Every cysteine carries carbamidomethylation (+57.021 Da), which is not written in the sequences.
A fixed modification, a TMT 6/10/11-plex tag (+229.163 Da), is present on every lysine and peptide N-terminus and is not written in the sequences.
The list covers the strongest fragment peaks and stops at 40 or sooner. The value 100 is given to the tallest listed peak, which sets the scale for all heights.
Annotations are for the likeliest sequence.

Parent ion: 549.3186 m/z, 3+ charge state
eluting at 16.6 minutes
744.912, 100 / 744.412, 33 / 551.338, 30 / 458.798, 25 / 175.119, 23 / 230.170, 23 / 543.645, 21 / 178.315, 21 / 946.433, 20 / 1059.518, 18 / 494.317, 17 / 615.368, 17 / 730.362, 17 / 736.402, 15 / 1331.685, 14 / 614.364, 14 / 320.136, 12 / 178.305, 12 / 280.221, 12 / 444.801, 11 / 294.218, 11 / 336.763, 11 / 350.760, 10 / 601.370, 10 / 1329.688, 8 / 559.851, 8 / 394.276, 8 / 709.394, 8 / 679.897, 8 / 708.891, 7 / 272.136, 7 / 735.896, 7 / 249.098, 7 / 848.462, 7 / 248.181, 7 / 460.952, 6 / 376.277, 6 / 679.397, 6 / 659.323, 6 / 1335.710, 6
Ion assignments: y1 at 175.119, y5 at 659.323, y6 at 730.362, y8 at 946.433, y9 at 1059.518, b1 2+ at 294.218, b2 2+ at 350.760, b3 2+ at 394.276, b4 2+ at 458.798, b5 2+ at 494.317, b6 2+ at 551.338, b7 2+ at 615.368, b8 2+ at 679.397, y2-NH3 at 272.136, precursor-NH3 3+ at 543.645, intact tag at 230.170, b8 2+ iso1 at 679.897
Likeliest peptide: KLSEANQQNR
ID confidence: 99%
Mods: only the fixed ones
Formula: C63[13C]8H122N20[15N]2O22
Calculated monoisotopic mass: 1644.9313 Da
Bonds covered: 9 of 9
Observed mass: 1644.934 Da
Residues whose order the peaks leave open: none

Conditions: Source species: Arabidopsis thaliana. Experimental condition: strain: Col-4; material: seedlings; genotype: wild type; medium: half-strength Murashige and Skoog, 1% sucrose, agar; fraction: 5. The digest was prepared with trypsin. The instrument in this experiment was Orbitrap Fusion Lumos; ions were fragmented by HCD.